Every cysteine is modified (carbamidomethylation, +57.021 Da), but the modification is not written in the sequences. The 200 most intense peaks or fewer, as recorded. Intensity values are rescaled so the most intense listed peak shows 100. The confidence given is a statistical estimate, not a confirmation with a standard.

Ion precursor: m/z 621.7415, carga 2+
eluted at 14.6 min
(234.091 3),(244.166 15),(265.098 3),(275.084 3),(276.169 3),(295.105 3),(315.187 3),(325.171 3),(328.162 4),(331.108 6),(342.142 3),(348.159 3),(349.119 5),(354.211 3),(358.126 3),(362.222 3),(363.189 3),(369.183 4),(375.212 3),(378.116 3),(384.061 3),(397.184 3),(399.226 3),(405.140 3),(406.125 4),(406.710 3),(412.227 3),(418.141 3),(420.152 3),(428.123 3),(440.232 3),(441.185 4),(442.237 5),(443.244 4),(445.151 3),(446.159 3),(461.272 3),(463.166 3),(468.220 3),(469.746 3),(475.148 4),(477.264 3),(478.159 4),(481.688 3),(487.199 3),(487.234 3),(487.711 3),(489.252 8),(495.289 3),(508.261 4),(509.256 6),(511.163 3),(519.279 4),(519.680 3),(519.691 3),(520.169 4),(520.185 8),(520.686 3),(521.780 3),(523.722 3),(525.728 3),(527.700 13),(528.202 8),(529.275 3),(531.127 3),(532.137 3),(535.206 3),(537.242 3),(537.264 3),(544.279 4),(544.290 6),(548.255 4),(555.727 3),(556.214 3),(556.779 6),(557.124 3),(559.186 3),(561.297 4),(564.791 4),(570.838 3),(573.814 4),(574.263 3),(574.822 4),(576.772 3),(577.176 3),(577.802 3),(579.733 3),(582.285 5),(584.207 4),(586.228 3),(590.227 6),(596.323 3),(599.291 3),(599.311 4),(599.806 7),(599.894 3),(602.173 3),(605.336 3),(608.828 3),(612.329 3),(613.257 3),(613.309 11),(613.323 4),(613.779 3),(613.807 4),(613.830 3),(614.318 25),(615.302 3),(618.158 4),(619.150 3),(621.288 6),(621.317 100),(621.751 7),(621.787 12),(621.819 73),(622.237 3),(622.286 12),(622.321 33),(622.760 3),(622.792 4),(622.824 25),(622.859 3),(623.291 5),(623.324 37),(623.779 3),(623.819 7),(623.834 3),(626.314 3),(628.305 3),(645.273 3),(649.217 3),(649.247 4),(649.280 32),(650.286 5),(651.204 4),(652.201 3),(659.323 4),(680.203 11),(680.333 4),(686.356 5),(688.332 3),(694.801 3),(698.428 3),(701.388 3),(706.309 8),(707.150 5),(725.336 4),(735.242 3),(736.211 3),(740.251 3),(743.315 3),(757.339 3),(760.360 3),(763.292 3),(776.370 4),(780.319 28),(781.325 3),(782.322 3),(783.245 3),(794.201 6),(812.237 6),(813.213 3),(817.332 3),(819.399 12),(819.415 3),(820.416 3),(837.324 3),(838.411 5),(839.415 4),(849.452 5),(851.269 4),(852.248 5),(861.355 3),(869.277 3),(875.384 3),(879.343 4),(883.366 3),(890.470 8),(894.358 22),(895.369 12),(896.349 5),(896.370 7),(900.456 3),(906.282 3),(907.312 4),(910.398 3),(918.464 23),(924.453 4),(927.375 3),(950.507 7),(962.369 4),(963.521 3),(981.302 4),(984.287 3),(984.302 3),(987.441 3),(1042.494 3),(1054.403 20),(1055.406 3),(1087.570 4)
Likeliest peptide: STCNMCNMPK
Certainty: confident, 99%
Mods: only the fixed ones; Chemical formula: C46H79N15O17S4; Bonds covered: 7 of 9
Peak labels: 649.28 (y5) | 780.32 (y6) | 894.36 (y7) | 1054.40 (y8) | 244.17 (y2) | 527.70 (y8++) | 895.37 (y7 isotope) | 489.25 (y4) | 528.20 (y8++ isotope) | 896.37 (y7 2nd isotope) | 331.11 (b3-H2O) | 650.29 (y5 isotope) | 349.12 (b3) | 406.13 (internal CNM) | 981.30 (b8-H2O) | 520.17 (internal NMCN) | 763.29 (y6-NH3) | 375.21 (y3) | 463.17 (b4) | 1055.41 (y8 isotope) | 781.33 (y6 isotope) | 577.18 (b5-NH3) | 736.21 (b6-H2O) | 445.15 (b4-H2O)

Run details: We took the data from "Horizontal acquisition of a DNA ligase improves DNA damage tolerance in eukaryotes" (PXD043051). The specimen is from Adineta vaga. Experimental condition: material: whole animal soluble protein extract. Protein cleavage by trypsin. Spectrometer: timsTOF Pro.